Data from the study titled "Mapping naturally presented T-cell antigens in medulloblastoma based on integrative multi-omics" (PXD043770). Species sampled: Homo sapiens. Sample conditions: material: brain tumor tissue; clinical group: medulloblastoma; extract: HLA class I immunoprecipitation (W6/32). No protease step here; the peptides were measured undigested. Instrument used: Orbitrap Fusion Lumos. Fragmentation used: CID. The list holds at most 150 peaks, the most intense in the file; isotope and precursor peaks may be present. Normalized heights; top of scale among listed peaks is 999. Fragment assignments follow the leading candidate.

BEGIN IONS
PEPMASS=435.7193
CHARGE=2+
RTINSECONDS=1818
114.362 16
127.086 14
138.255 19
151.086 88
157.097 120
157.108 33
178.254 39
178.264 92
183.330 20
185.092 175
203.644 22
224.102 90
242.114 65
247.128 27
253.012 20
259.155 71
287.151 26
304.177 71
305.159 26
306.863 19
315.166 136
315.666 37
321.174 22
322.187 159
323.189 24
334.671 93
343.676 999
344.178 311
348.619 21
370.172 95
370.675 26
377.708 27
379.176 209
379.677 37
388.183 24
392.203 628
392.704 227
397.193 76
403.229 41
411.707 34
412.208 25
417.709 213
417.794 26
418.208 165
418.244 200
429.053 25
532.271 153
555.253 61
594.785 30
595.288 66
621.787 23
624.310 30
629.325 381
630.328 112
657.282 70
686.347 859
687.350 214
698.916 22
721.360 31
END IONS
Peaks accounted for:
157.097: a(2)
185.092: b(2)
224.102: b(3)-H2O
242.114: b(3)
247.128: y(2)
315.166: y(5)++
315.666: y(5)++ 13C
334.671: y(6)-H2O++
343.676: y(6)++
344.178: y(6)++ 13C
370.172: b(7)++
370.675: b(7)++ 13C
392.203: y(7)++
392.704: y(7)++ 13C
403.229: y(3)
532.271: y(4)
624.310: b(6)
629.325: y(5)
630.328: y(5) 13C
686.347: y(6)
687.350: y(6) 13C
Ranking: {"SPGPERDL": "near certain"}
Mods: none
Elemental formula: C36H59N11O14
Monoisotopic mass: 869.4243 Da
Matched intensity: 69%
Bonds covered: 7 of 7
Precursor neutral mass: 869.424 Da
Residues the ladder does not order: none